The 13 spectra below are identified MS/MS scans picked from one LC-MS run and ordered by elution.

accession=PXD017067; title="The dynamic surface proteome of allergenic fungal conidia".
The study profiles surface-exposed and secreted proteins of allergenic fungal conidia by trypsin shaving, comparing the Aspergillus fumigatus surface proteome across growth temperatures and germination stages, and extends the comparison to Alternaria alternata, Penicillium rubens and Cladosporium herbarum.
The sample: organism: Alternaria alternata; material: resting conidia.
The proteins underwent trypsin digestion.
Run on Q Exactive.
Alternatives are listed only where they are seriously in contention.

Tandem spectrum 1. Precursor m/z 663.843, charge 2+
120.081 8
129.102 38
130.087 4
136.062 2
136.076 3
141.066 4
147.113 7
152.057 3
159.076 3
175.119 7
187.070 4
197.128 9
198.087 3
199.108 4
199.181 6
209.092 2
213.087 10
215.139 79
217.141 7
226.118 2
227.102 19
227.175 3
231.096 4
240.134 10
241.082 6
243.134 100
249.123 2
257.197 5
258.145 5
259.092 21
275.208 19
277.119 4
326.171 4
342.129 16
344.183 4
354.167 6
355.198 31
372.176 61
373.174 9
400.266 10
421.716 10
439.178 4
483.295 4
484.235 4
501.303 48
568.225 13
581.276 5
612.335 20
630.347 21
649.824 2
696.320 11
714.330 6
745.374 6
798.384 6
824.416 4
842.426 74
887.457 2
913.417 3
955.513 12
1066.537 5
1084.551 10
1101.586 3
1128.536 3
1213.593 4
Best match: IEELPDEPEKK
Confidence in the match: 99%
Peaks accounted for:
129.102  y1-H2O
130.087  y1-NH3
147.113  y1
199.108  internal-EP-CO
209.092  internal-EP-H2O
213.087  internal-PD
215.139  a2
227.102  internal-EP
231.096  internal-EE-CO
240.134  internal-EK-H2O
241.082  internal-EE-H2O
243.134  b2
257.197  y2-H2O
258.145  internal-EK
259.092  internal-EE
275.208  y2
326.171  internal-LPD
342.129  internal-PDE
344.183  a3
354.167  b3-H2O
355.198  internal-PEK
372.176  b3
421.716  y7++
483.295  y4-H2O
501.303  y4
568.225  internal-PDEPE
612.335  y5-H2O
630.347  y5
696.320  internal-PDEPEK
745.374  y6
824.416  y7-H2O
842.426  y7
955.513  y8
1066.537  y9-H2O
1084.551  y9
1213.593  y10

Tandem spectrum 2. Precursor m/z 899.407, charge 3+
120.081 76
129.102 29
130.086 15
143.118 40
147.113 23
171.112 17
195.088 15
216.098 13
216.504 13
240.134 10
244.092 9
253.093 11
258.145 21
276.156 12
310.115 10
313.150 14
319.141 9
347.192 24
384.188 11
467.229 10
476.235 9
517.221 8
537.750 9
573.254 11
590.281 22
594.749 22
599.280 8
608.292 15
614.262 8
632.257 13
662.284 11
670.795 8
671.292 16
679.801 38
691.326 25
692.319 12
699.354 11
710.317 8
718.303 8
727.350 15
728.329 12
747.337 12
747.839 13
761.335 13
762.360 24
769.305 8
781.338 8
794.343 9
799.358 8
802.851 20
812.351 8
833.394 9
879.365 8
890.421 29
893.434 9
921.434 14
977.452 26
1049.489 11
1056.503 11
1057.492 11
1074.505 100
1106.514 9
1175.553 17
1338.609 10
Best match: GLFGNTHGHQGHDYTPSGAATNEAEK
Confidence in the match: 99%
Peaks accounted for:
120.081  imm F
129.102  y1-H2O
130.086  y1-NH3
143.118  a2
147.113  y1
171.112  b2
195.088  internal-HG
216.098  internal-NT
244.092  internal-NE
253.093  internal-HD
258.145  y2-H2O
276.156  y2
310.115  internal-GHD
313.150  internal-PSGA
319.141  internal-FGN
347.192  y3
384.188  internal-PSGAA
476.235  y4
573.254  y5-NH3
670.795  b13-H2O++
671.292  b13-NH3++
679.801  b13++
691.326  y6
699.354  a7
727.350  b7
761.335  b14++
762.360  y7
802.851  b15-H2O++
833.394  y8
890.421  y9
893.434  a9
921.434  b9
977.452  y10
1049.489  b10
1056.503  y11-H2O
1074.505  y11
1106.514  b11
1175.553  y12
1338.609  y13

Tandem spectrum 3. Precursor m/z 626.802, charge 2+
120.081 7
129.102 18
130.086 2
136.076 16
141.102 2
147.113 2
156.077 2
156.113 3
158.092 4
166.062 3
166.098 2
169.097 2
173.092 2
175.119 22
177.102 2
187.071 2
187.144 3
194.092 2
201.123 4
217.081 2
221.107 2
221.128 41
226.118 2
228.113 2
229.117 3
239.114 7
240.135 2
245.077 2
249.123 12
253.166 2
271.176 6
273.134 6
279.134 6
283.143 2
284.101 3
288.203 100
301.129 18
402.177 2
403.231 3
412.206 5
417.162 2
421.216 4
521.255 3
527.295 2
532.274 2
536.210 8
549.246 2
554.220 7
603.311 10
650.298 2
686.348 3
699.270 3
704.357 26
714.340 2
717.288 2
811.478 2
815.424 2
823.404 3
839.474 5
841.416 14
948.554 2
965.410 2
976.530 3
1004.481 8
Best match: TFYHTAEDIR
Confidence in the match: 99%
Peaks accounted for:
120.081  imm F
136.076  imm Y
158.092  y1-NH3
173.092  internal-TA
175.119  y1
201.123  internal-DI-CO
217.081  internal-ED-CO
221.128  a2
229.117  internal-DI
239.114  internal-HT
245.077  internal-ED
249.123  b2
271.176  y2-NH3
273.134  internal-YH-CO
288.203  y2
301.129  internal-YH
402.177  internal-YHT
403.231  y3
412.206  y7-H2O++
417.162  internal-TAED
421.216  y7++
521.255  a4
532.274  y4
549.246  b4
603.311  y5
650.298  b5
686.348  y6-H2O
704.357  y6
823.404  y7-H2O
841.416  y7
965.410  b8
1004.481  y8

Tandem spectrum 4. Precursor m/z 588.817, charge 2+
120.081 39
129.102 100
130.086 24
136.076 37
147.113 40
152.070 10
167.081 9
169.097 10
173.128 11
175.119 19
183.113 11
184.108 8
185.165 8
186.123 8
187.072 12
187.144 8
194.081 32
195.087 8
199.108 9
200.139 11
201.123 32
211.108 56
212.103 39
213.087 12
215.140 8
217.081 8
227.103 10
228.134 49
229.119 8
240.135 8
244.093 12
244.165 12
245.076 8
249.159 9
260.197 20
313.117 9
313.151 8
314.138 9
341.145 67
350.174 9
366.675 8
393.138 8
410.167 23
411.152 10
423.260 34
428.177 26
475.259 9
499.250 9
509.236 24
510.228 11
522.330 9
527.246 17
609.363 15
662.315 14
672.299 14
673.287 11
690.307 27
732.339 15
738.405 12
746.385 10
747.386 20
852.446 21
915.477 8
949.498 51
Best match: VQPNESVYIK
Confidence in the match: 99%
Peaks accounted for:
129.102  y1-H2O
130.086  y1-NH3
136.076  imm Y
147.113  y1
200.139  a2
211.108  b2-NH3
228.134  b2
260.197  y2
341.145  internal-PNE
350.174  internal-SVY
423.260  y3
428.177  internal-PNES
522.330  y4
527.246  internal-PNESV
609.363  y5
690.307  internal-PNESVY
738.405  y6
852.446  y7
949.498  y8

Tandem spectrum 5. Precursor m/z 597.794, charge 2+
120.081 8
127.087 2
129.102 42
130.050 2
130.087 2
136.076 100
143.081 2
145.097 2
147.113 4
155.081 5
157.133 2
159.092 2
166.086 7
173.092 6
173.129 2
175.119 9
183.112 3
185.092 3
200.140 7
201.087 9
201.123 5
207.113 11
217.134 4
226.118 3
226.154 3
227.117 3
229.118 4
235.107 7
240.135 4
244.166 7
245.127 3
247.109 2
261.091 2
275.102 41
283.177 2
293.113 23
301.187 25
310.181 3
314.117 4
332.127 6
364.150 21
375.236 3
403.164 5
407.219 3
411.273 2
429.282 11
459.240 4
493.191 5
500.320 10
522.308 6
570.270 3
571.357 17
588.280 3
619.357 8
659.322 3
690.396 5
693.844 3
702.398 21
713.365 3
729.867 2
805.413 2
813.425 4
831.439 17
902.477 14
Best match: [+42.0106]-SYAEMAAKGPK
Confidence in the match: 99%
Peaks accounted for:
127.087  internal-GP-CO
129.102  y1-H2O
130.050  b1
130.087  y1-NH3
136.076  imm Y
143.081  internal-AA
147.113  y1
155.081  internal-GP
173.092  internal-AE-CO
200.140  internal-AK
201.087  internal-AE
207.113  internal-YA-CO
226.154  y2-H2O
235.107  internal-YA
244.166  y2
261.091  internal-EM
275.102  b2-H2O
283.177  y3-H2O
293.113  b2
301.187  y3
314.117  internal-AEM-H2O
332.127  internal-AEM
364.150  b3
403.164  internal-AEMA
407.219  y8-H2O++
411.273  y4-H2O
429.282  y4
493.191  b4
500.320  y5
571.357  y6
702.398  y7
813.425  y8-H2O
831.439  y8
902.477  y9

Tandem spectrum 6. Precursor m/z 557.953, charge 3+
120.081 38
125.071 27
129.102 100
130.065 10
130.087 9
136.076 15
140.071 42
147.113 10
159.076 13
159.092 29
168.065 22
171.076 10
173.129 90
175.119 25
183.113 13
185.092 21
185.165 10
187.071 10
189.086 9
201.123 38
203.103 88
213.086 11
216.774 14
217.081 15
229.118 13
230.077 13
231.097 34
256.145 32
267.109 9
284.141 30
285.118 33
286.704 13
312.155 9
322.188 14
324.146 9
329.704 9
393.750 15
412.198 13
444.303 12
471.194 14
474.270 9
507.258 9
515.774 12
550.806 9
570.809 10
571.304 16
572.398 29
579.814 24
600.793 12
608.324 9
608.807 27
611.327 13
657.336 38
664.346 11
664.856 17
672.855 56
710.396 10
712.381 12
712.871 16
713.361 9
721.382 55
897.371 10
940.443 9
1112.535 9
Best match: TEPWQEDVDRRLK
Confidence in the match: 99%
Peaks accounted for:
129.102  y1-H2O
130.087  y1-NH3
147.113  y1
159.092  imm W
203.103  a2
213.086  b2-H2O
231.097  b2
286.704  y4++
393.750  y6++
412.198  internal-PWQ
570.809  y9-H2O++
571.304  y9-NH3++
572.398  y4
579.814  y9++
664.346  y10-NH3++
672.855  y10++
712.381  y11-H2O++
712.871  y11-NH3++
721.382  y11++

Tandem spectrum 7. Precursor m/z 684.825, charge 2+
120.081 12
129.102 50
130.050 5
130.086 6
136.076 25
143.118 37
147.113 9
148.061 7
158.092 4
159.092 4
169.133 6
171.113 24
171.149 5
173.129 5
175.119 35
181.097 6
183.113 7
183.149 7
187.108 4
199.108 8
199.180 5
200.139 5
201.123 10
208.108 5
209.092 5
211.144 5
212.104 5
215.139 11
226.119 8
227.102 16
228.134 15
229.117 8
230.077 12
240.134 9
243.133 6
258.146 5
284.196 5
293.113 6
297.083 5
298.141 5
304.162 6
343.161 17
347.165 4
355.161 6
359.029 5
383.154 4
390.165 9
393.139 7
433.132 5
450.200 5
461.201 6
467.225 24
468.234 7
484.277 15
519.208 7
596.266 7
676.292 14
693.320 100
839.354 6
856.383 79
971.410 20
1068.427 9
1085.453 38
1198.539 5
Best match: GLINDYPEYER
Confidence in the match: 99%
Peaks accounted for:
136.076  imm Y
143.118  a2
158.092  y1-NH3
171.113  b2
175.119  y1
199.108  internal-PE-CO
200.139  internal-IN-CO
209.092  internal-PE-H2O
227.102  internal-PE
228.134  internal-IN
230.077  internal-ND
284.196  b3
293.113  internal-EY
304.162  y2
343.161  internal-IND
347.165  y5++
390.165  internal-YPE
393.139  internal-NDY
450.200  y3-NH3
467.225  y3
519.208  internal-PEYE
596.266  y4
676.292  y5-NH3
693.320  y5
839.354  y6-NH3
856.383  y6
971.410  y7
1068.427  y8-NH3
1085.453  y8
1198.539  y9

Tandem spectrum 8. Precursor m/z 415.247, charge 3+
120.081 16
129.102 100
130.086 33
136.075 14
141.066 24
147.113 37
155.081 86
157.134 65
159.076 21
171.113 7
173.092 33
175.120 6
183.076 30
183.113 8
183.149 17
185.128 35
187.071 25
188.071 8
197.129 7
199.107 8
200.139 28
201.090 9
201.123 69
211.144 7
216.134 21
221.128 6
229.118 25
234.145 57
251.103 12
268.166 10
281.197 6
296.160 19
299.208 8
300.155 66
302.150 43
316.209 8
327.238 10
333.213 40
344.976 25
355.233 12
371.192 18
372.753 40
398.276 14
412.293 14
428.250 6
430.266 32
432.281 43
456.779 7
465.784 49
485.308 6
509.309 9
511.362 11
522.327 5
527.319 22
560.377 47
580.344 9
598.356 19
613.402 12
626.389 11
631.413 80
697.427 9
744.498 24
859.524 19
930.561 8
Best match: EALADLAKVVSK
Confidence in the match: 99%
Peaks accounted for:
129.102  y1-H2O
130.086  y1-NH3
147.113  y1
157.134  internal-AL-CO
159.076  internal-AD-CO
173.092  a2
183.076  b2-H2O
185.128  internal-AL
187.071  internal-AD
200.139  internal-AK
201.123  internal-DL-CO
216.134  y2-H2O
229.118  internal-DL
234.145  y2
296.160  b3-H2O
299.208  internal-AKV
300.155  internal-LAD
316.209  y6++
327.238  internal-KVV
333.213  y3
371.192  internal-ALAD
372.753  y7++
398.276  internal-AKVV
412.293  internal-LAKV
428.250  internal-DLAK
430.266  y8++
432.281  y4
456.779  y9-H2O++
465.784  y9++
522.327  y10++
560.377  y5
613.402  y6-H2O
631.413  y6
744.498  y7
859.524  y8
930.561  y9

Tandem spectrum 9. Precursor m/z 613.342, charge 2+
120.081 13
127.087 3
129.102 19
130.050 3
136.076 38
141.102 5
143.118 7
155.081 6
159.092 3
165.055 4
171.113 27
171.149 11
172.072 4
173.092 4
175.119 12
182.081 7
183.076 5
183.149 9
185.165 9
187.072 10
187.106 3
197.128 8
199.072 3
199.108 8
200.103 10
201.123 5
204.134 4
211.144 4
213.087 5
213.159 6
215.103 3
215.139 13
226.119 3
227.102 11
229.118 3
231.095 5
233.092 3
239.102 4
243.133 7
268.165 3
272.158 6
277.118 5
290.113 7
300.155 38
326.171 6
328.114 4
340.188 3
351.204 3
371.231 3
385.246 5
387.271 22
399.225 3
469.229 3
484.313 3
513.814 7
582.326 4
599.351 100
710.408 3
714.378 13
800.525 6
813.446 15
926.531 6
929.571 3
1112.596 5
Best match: LGEIVDPDLVR
Confidence in the match: 99%
Peaks accounted for:
143.118  a2
171.113  b2
175.119  y1
185.165  internal-IV-CO
187.072  internal-GE
187.106  internal-VD-CO
201.123  internal-DL-CO
213.087  internal-DP
213.159  internal-IV
215.103  internal-VD
215.139  internal-EI-CO
229.118  internal-DL
243.133  internal-EI
272.158  a3
300.155  b3
326.171  internal-PDL
328.114  internal-DPD
387.271  y3
399.225  internal-GEIV
582.326  y5-NH3
599.351  y5
714.378  y6
813.446  y7
926.531  y8
1112.596  y10

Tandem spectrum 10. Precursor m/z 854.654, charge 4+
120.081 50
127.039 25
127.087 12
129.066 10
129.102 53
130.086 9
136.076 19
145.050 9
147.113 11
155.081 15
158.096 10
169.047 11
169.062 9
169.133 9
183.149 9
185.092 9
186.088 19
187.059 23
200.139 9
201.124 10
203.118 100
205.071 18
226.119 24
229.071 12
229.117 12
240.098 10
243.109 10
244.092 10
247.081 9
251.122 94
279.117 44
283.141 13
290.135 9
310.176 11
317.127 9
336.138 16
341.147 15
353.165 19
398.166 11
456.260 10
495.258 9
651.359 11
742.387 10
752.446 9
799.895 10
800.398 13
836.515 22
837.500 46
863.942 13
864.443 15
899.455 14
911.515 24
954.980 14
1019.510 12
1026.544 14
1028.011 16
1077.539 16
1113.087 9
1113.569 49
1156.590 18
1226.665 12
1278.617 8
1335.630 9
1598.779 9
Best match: FMGQGPQDNESAVEQAKDEQISDFIRGQYK
Confidence in the match: 99%
Peaks accounted for:
120.081  imm F
127.087  internal-GP-CO
129.102  y1-H2O
130.086  y1-NH3
136.076  imm Y
147.113  y1
155.081  internal-GP
186.088  internal-GQ
200.139  internal-AK
201.124  internal-IS
226.119  internal-PQ
229.117  internal-VE
243.109  internal-GQG
244.092  internal-QD
251.122  a2
279.117  b2
283.141  internal-QGP
310.176  y2
317.127  internal-MGQ
336.138  b3
341.147  internal-PQD
398.166  internal-GPQD
456.260  y7++
495.258  y4
651.359  y5
742.387  y12++
799.895  y13++
800.398  y13++ iso1
863.942  y14++
864.443  y14++ iso1
899.455  y15++
911.515  y7
954.980  y16-NH3++
1019.510  y17-NH3++
1026.544  y8
1028.011  y17++
1077.539  y18++
1113.569  y9
1156.590  y20++
1226.665  y10
1335.630  y23++
1598.779  y13

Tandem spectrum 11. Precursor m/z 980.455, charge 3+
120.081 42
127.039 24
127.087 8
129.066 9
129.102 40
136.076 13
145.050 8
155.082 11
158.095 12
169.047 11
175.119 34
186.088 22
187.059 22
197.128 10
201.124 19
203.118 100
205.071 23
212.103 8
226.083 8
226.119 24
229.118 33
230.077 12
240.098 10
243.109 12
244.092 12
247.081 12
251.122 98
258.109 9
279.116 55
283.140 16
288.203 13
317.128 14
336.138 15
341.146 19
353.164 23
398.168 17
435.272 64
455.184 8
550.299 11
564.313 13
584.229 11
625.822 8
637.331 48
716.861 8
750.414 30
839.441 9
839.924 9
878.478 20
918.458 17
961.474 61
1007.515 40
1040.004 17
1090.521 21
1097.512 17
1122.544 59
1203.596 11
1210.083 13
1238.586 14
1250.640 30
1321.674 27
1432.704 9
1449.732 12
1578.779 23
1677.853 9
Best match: FMGQGPQDNESAVEQAKDEQISDFIR
Confidence in the match: 99%
Peaks accounted for:
120.081  imm F
127.087  internal-GP-CO
155.082  internal-GP
158.095  y1-NH3
175.119  y1
186.088  internal-GQ
201.124  internal-IS
226.119  internal-PQ
229.118  internal-VE
230.077  internal-DN
240.098  internal-EQ-H2O
243.109  internal-GQG
244.092  internal-QD
251.122  a2
258.109  internal-EQ
279.116  b2
283.140  internal-QGP
288.203  y2
317.128  internal-MGQ
336.138  b3
341.146  internal-PQD
398.168  internal-GPQD
435.272  y3
550.299  y4
584.229  internal-PQDNE
625.822  y10++
637.331  y5
716.861  y12-NH3++
750.414  y6
878.478  y7
918.458  y16++
1007.515  y8
1040.004  y18++
1097.512  y19++
1122.544  y9
1210.083  y21++
1238.586  y22++
1250.640  y10
1321.674  y11
1432.704  y12-NH3
1449.732  y12
1578.779  y13
1677.853  y14

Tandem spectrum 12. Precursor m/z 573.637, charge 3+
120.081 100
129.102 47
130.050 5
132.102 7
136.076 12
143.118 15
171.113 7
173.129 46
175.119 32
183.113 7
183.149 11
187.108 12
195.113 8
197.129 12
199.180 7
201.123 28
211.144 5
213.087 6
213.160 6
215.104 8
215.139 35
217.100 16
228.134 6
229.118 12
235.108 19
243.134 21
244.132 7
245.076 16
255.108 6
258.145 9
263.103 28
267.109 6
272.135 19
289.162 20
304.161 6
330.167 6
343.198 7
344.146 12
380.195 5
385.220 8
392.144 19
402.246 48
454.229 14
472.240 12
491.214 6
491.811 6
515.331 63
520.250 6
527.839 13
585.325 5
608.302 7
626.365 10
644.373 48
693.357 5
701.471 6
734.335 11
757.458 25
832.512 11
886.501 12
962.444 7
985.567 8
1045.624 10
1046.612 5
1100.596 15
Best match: FDEVKDVELELLNR
Confidence in the match: 99%
Peaks accounted for:
120.081  imm F
175.119  y1
187.108  internal-DV-CO
201.123  internal-EV-CO
215.104  internal-DV
215.139  internal-EL-CO
228.134  internal-LN
229.118  internal-EV
235.108  a2
243.134  internal-EL
244.132  internal-KD
245.076  internal-DE
263.103  b2
272.135  y2-NH3
289.162  y2
343.198  internal-VKD
344.146  internal-DEV
385.220  y3-NH3
392.144  b3
402.246  y3
472.240  internal-DEVK
491.214  b4
515.331  y4
626.365  y5-H2O
644.373  y5
734.335  b6
757.458  y6
886.501  y7
962.444  b8
985.567  y8
1100.596  y9

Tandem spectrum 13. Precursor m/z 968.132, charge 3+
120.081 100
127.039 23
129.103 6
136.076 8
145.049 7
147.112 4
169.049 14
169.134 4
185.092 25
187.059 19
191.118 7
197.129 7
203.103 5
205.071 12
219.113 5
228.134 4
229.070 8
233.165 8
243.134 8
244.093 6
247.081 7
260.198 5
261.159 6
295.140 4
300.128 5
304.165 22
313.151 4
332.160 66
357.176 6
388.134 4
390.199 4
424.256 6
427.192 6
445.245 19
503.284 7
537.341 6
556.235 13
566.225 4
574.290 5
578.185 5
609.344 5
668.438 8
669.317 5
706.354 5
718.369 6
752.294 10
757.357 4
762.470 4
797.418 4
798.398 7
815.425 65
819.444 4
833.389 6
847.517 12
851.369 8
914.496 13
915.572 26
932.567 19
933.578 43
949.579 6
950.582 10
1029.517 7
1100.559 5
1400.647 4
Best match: [+42.0106]-AAFLENSYSLVHQDNAADVPSQNELK
Confidence in the match: 99%
Peaks accounted for:
120.081  imm F
129.103  y1-H2O
136.076  imm Y
147.112  y1
169.134  internal-VP-CO
185.092  b2
191.118  internal-AF-CO
197.129  internal-VP
219.113  internal-AF
233.165  internal-FL-CO
243.134  internal-LE
244.093  internal-EN
260.198  y2
261.159  internal-FL
295.140  internal-PSQ-H2O
304.165  a3
313.151  internal-PSQ
332.160  b3
357.176  internal-LEN
390.199  internal-FLE
427.192  internal-PSQN
445.245  b4
503.284  y4
556.235  internal-PSQNE
574.290  b5
669.317  internal-PSQNEL
718.369  y6
757.357  b7-H2O
797.418  y7-H2O
798.398  y7-NH3
815.425  y7
833.389  y15++
914.496  y8
1029.517  y9
1100.559  y10
1400.647  y13